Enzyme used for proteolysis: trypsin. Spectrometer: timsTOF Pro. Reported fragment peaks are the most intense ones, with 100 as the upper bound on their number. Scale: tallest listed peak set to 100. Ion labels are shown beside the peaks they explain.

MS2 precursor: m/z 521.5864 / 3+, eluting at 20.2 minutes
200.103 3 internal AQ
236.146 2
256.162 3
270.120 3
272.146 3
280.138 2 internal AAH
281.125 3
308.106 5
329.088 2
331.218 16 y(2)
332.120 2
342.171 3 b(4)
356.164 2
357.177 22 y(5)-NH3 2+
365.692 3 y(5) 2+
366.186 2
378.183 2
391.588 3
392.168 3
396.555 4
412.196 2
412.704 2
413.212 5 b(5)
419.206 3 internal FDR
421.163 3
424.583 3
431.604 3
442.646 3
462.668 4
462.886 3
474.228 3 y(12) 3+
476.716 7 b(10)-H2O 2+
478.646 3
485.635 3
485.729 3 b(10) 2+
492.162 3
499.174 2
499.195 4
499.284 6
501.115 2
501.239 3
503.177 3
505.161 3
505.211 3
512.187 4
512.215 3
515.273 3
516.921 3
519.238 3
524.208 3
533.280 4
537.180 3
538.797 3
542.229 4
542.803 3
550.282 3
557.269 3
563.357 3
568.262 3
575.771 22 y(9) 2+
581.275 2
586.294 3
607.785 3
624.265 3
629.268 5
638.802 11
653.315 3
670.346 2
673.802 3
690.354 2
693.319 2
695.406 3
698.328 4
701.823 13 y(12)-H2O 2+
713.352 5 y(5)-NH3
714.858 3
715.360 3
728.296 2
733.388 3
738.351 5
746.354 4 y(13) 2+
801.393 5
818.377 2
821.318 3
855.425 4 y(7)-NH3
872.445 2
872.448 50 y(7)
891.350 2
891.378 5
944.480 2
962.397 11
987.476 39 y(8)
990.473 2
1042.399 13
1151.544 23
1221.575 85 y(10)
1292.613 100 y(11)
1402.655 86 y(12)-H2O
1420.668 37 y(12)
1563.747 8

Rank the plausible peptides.
AAQAAYDAAHFDRR
Est. probability: 0.99